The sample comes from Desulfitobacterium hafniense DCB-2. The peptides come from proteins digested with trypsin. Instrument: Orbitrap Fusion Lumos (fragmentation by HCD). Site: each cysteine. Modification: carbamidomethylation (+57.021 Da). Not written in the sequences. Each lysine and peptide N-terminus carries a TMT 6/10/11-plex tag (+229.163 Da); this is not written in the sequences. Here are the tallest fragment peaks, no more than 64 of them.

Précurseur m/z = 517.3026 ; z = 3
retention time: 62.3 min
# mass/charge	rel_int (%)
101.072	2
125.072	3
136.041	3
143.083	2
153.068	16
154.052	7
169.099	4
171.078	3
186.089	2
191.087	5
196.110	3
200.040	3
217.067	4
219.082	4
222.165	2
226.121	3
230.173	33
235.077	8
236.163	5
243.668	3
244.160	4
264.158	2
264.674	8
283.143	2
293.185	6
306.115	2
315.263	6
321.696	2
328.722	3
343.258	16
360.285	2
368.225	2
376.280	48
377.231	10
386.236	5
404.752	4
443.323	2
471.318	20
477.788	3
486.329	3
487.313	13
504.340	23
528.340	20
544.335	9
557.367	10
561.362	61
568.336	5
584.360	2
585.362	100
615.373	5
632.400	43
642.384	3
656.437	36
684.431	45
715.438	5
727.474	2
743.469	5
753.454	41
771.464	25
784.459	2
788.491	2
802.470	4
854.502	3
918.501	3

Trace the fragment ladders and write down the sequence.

The uncharged mass of the precursor at m/z 517.3026 (3+) is 1548.886 Da.

y-ion ladder, read starting at the C-terminus, from H2O plus a proton (19.018):
y1 376.280: +357.262 = K(+229.16)
y2 504.340: +128.060 = Q
y3 561.362: +57.022 = G
y4 632.400: +71.038 = A
Step from the last y ion to MH+: 917.49 = a gap (residues unknown)

With a proton (1.007) as the starting point, the b ladder from the N-terminus reads:
b1 343.258: +342.251 = L/I with the terminal +229.16
b2 471.318: +128.060 = Q
b3 528.340: +57.022 = G
b4 585.362: +57.022 = G
b5 684.431: +99.069 = V
b6 771.464: +87.033 = S
b7 918.501: +147.037 = M(+15.99)

The match is LQGGVSM[Oxidation]AGQK (calculated mass 1548.870 Da). The steps do not tell L from I, so the letters chosen there are not shown by the ladders.

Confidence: almost certain
Peak assignments:
376.280  y1
504.340  y2
561.362  y3
632.400  y4
343.258  b1
471.318  b2
528.340  b3
585.362  b4
684.431  b5
771.464  b6
918.501  b7
486.329  y2-H2O
487.313  y2-NH3
244.160  y2-NH3^2
544.335  y3-NH3
615.373  y4-NH3
715.438  y5-CH4SO
802.470  y6-CH4SO
568.336  b4-NH3
753.454  b6-H2O
854.502  b7-CH4SO
315.263  a1
443.323  a2
557.367  a4
656.437  a5
743.469  a6
186.089  int QG
191.087  int M[Oxidation]A-CO
217.067  int SM[Oxidation]-H2O
219.082  int M[Oxidation]A
235.077  int SM[Oxidation]
306.115  int SM[Oxidation]A
101.072  imm. Q
230.173  cleaved tag